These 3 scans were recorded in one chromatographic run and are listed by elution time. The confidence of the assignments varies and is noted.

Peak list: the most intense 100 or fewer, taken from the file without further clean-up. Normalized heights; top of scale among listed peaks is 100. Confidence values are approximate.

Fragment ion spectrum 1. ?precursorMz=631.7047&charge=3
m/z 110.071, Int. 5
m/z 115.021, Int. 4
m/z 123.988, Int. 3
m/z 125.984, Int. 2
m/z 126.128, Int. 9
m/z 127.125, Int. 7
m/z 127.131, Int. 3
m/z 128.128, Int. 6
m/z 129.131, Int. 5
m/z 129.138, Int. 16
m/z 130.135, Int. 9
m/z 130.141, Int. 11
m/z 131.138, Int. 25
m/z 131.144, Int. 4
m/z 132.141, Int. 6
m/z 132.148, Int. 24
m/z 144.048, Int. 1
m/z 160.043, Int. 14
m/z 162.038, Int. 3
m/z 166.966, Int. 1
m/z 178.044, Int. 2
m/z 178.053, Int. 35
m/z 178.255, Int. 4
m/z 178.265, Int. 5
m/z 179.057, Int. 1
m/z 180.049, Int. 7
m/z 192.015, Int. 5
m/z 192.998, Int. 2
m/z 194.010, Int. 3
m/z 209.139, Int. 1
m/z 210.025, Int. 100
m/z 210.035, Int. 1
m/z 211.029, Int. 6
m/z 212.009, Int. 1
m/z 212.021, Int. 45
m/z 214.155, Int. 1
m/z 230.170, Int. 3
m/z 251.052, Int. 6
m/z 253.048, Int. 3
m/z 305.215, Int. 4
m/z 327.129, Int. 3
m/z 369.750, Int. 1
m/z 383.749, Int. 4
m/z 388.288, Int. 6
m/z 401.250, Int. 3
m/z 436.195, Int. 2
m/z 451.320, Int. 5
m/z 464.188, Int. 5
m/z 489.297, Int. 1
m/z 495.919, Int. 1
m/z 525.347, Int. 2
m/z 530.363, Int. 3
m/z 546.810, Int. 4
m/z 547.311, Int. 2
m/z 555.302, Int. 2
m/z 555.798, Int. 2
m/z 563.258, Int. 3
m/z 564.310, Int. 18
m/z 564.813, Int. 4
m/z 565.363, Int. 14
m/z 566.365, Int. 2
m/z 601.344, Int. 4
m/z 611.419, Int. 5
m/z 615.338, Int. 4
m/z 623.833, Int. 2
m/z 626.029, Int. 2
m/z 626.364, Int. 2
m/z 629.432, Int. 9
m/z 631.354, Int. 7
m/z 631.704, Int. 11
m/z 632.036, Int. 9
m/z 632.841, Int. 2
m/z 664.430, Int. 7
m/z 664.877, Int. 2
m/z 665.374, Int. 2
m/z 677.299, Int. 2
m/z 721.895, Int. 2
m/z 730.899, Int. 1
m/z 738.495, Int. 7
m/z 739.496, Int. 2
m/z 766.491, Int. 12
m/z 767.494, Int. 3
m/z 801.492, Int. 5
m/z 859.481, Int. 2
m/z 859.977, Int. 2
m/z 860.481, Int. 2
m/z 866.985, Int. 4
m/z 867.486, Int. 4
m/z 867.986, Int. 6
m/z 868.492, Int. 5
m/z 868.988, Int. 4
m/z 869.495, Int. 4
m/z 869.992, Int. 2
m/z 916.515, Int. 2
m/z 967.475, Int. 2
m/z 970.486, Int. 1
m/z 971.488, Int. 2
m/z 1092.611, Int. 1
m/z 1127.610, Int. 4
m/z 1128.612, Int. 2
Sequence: K[TMTpro]PVHPNDHVNK[TMTpro] (95%)
Molecular formula: C72[13C]14H139N21[15N]4O22 | Bond coverage: 9 of 10 | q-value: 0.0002
Annotated peaks: 110.071 [H immonium]; 126.128 [tag reporter]; 127.125 [tag reporter]; 127.131 [tag reporter]; 128.128 [tag reporter]; 129.131 [tag reporter]; 129.138 [tag reporter]; 130.135 [tag reporter]; 130.141 [tag reporter]; 131.138 [tag reporter]; 131.144 [tag reporter]; 132.141 [tag reporter]; 132.148 [tag reporter]; 305.215 [intact tag]; 327.129 [internal PND]; 383.749 [b4++]; 401.250 [y4++]; 451.320 [y1]; 464.188 [internal HPND]; 489.297 [b6++]; 530.363 [b2]; 546.810 [b7++]; 547.311 [b7++ isotope]; 555.302 [y7-H2O++]; 555.798 [y7-NH3++]; 563.258 [internal PNDHV]; 564.310 [y7++]; 564.813 [y7++ isotope]; 565.363 [y2]; 566.365 [y2 isotope]; 611.419 [b3-H2O]; 615.338 [b8++]; 623.833 [y8-H2O++]; 626.029 [p-NH3+++]; 626.364 [p-NH3+++ isotope]; 629.432 [b3]; 631.704 [p+++]; 632.036 [p+++ isotope]; 664.430 [y3]; 664.877 [b9++]; 665.374 [b9++ isotope]; 677.299 [internal PNDHVN]; 721.895 [b10++]; 730.899 [y10++]; 738.495 [a4]; 739.496 [a4 isotope]; 766.491 [b4]; 767.494 [b4 isotope]; 801.492 [y4]; 916.515 [y5]; 1092.611 [b7]; 1127.610 [y7]; 1128.612 [y7 isotope]

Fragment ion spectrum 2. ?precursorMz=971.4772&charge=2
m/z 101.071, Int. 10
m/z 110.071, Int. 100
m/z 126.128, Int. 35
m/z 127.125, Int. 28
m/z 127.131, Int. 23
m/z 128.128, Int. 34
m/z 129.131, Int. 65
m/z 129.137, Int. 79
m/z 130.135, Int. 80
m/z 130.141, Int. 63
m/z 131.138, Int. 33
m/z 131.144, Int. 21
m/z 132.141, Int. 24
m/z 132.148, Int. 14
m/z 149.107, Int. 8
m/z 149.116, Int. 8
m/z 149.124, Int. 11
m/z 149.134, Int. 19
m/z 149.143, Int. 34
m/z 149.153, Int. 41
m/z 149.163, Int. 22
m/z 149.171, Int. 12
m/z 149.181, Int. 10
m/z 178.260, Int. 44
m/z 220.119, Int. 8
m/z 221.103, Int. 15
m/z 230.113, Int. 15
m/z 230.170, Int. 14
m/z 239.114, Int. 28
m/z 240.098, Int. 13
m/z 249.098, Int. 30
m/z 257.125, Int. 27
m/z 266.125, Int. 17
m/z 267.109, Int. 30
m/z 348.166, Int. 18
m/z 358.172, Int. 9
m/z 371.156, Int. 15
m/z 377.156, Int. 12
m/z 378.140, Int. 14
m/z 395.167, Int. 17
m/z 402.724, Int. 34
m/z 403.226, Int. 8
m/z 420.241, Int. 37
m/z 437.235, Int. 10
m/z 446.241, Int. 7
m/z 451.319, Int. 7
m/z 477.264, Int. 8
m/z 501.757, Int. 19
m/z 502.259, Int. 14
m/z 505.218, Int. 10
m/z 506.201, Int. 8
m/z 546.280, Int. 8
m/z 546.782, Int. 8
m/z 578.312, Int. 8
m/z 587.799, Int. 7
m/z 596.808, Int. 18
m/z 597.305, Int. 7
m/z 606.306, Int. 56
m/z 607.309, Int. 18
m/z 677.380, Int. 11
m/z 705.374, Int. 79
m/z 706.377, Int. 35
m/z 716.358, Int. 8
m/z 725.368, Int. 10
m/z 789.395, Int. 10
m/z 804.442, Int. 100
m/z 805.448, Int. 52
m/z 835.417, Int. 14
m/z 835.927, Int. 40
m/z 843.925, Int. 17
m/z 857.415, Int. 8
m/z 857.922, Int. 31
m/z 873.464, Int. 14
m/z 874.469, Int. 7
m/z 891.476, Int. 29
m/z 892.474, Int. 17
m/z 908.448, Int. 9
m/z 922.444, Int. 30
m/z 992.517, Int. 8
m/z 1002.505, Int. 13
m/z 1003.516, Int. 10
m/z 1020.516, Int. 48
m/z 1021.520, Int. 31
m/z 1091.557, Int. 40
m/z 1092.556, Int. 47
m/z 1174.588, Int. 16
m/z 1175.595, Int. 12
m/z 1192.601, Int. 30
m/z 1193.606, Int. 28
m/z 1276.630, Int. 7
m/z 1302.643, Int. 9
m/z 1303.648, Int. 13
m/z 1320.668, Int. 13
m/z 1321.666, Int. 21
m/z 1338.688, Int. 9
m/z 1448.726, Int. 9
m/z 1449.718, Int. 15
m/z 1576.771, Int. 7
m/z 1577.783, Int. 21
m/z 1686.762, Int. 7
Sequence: no confident match

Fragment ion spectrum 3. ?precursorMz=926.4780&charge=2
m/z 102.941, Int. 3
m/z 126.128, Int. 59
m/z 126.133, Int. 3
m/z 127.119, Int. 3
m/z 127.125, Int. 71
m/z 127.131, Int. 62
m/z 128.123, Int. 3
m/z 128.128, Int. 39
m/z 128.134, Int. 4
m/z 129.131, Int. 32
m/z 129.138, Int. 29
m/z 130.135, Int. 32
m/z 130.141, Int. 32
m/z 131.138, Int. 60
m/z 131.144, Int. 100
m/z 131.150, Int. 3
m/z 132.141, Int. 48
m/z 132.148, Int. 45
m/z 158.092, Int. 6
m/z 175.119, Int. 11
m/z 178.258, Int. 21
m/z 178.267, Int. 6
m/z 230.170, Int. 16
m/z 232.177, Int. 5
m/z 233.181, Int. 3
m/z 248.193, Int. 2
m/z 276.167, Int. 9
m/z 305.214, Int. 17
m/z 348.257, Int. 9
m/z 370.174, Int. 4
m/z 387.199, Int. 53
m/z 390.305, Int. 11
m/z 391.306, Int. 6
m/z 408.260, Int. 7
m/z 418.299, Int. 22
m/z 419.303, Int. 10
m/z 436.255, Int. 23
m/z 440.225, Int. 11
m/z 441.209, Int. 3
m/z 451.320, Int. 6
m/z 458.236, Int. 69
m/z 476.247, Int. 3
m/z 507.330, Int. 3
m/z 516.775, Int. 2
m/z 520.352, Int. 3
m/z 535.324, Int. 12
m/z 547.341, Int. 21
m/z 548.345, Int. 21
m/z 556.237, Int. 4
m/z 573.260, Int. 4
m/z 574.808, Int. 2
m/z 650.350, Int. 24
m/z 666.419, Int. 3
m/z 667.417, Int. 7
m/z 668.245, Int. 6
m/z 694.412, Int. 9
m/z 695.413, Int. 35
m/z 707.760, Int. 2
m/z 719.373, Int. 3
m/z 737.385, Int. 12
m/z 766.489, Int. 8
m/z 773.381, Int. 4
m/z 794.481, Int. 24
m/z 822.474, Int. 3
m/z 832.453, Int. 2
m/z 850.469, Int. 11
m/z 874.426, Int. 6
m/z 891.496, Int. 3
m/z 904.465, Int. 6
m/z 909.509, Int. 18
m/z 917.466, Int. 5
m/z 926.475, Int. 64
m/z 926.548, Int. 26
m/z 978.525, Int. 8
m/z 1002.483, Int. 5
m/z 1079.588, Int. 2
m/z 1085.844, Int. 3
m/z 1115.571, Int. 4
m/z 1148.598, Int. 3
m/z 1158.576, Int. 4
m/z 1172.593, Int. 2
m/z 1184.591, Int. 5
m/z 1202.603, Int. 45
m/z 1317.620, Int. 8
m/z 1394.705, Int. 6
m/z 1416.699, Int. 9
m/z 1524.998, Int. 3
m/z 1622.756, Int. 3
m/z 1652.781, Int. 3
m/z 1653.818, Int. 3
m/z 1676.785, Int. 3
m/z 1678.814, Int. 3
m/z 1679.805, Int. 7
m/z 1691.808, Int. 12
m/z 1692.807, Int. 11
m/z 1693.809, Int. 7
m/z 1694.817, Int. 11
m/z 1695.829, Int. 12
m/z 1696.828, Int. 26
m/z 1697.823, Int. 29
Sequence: [TMTpro]-MVDSLQTSLDAE[Dehydrated]TR (85%) / something unlisted (15%)
Molecular formula: C71[13C]7H131N19[15N]2O28S | Bond coverage: 12 of 13 | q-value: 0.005
Annotated peaks: 126.128 [tag reporter]; 126.133 [tag reporter]; 127.119 [tag reporter]; 127.125 [tag reporter]; 127.131 [tag reporter]; 128.123 [tag reporter]; 128.128 [tag reporter]; 128.134 [tag reporter]; 129.131 [tag reporter]; 129.138 [tag reporter]; 130.135 [tag reporter]; 130.141 [tag reporter]; 131.138 [tag reporter]; 131.144 [tag reporter]; 131.150 [tag reporter]; 132.141 [tag reporter]; 132.148 [tag reporter]; 158.092 [y1-NH3]; 175.119 [y1]; 276.167 [y2]; 305.214 [intact tag]; 370.174 [y3-NH3]; 387.199 [y3]; 408.260 [a1]; 436.255 [b1]; 440.225 [y4-H2O]; 441.209 [y4-NH3]; 458.236 [y4]; 507.330 [a2]; 535.324 [b2]; 556.237 [y5-NH3]; 573.260 [y5]; 650.350 [b3]; 719.373 [b4-H2O]; 737.385 [b4]; 773.381 [y7]; 822.474 [a5]; 832.453 [b5-H2O]; 850.469 [b5]; 874.426 [y8]; 917.466 [p-H2O++]; 926.475 [p++]; 978.525 [b6]; 1002.483 [y9]; 1115.571 [y10]; 1148.598 [b8-H2O]; 1184.591 [y11-H2O]; 1202.603 [y11]; 1317.620 [y12]; 1394.705 [b10]; 1416.699 [y13]

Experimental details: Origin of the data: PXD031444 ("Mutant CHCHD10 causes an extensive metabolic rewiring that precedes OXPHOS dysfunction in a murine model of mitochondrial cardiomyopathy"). Species sampled: Mus musculus. The protease here was trypsin. Fragmentation was carried out by HCD, with Orbitrap Fusion Lumos as the instrument.